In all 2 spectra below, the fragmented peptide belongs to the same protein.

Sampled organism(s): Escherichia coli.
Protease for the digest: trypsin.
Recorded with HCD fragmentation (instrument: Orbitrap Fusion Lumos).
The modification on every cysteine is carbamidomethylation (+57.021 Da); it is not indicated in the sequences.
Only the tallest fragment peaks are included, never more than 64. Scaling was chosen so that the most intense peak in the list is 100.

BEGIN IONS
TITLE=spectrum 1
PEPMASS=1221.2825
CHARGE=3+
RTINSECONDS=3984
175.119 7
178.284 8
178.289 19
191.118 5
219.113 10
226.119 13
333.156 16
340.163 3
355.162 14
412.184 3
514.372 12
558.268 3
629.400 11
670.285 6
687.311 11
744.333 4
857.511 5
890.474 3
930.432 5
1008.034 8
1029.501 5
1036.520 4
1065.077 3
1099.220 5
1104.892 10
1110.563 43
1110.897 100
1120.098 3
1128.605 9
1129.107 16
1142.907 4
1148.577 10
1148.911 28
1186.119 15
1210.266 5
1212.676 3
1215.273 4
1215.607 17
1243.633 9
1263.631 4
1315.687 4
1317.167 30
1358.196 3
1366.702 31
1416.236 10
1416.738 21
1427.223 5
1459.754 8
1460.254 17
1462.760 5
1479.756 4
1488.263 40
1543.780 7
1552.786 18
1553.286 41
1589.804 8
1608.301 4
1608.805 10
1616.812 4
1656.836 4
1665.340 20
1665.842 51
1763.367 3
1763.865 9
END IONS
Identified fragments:
y1 +R	175.119
y4 +LII	514.372
y5 +D	629.400
y7 +LD	857.511
y11	1315.687
y12 +F	1462.760
y17^2	1008.034
y19^2 +QI	1128.605
y20^2 +D	1186.119
y21^2 +D	1243.633
y22^2 +F	1317.167
y23^2 +V	1366.702
y24^2 +V	1416.236
y25^2 +S	1459.754
y26^2 +G	1488.263
y27^2 +E	1552.786
y28^2 +Q	1616.812
y29^2 +P	1665.340
y29^3	1110.563
y30^3 +N	1148.577
b2 +FA	219.113
b3 +N	333.156
b5 +PQ	558.268
b6 +E	687.311
b7 +G	744.333
b9 +SV	930.432
b10 +V	1029.501
y19-17^2	1120.098
y23-17^2	1358.196
y26-17^2	1479.756
y27-18^2	1543.780
y28-17^2	1608.301
y29-17^2	1656.836
b6-17	670.285
a2	191.118
p-18^3	1215.273
p-17^3	1215.607
internal PQ	226.119
internal NPQ	340.163
internal PQE	355.162
internal PQEG	412.184
y29^3 iso1	1110.897
y19^2 iso1	1129.107
y30^3 iso1	1148.911
y24^2 iso1	1416.738
y25^2 iso1	1460.254
y27^2 iso1	1553.286
y28-17^2 iso1	1608.805
y29^2 iso1	1665.842
Assignment: FANPQEGSVVFDDQIRGPIEFSNQELDDLIIR [99%]

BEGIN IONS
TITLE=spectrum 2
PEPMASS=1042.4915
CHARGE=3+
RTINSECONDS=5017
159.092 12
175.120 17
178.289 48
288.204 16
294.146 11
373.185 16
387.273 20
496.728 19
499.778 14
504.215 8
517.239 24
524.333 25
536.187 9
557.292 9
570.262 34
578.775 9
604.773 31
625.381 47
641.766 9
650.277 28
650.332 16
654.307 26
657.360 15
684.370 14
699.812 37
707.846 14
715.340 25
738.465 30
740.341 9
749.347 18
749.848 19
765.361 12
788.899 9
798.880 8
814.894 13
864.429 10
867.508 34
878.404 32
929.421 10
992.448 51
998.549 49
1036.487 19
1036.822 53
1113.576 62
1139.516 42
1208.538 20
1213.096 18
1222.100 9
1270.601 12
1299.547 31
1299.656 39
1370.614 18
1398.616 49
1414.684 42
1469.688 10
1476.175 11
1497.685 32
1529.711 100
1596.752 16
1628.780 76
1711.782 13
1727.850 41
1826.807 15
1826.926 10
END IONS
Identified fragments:
y1 +R	175.120
y2 +I	288.204
y3 +V	387.273
y4 +H	524.333
y5 +T	625.381
y6 +I	738.465
y7 +E	867.508
y8 +M	998.549
y8^2	499.778
y9 +D	1113.576
y9^2	557.292
y10 +W	1299.656
y10^2	650.332
y11 +D	1414.684
y11^2	707.846
y12 +D	1529.711
y12^2	765.361
y13 +V	1628.780
y13^2	814.894
y14 +V	1727.850
y14^2	864.429
y15 +V	1826.926
b3 +RTD	373.185
b5 +GS	517.239
b7 +PT	715.340
b8 +Y	878.404
b9 +N	992.448
b9^2	496.728
b10 +F	1139.516
b10^2	570.262
b11 +C	1299.547
b11^2	650.277
b12 +V	1398.616
b12^2	699.812
b13 +V	1497.685
b13^2	749.347
b14 +V	1596.752
b14^2	798.880
b15 +D	1711.782
b16 +D	1826.807
b25^2	1476.175
b11-17^2	641.766
b13-18^2	740.341
a12	1370.614
a13	1469.688
p-18^3	1036.487
p-17^3	1036.822
imm. W	159.092
b13^2 iso1	749.848
Assignment: RTDGSPTYNFCVVVDDWDMEITHVIR [99%]

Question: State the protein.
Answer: Glutamate--tRNA ligase (gltX, Q8XBN2).

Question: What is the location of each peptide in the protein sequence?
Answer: FANPQEGSVVFDDQIRGPIEFSNQELDDLIIR (142-173), RTDGSPTYNFCVVVDDWDMEITHVIR (174-199).

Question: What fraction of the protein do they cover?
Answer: The covered part amounts to 58 of 471 residues (12%).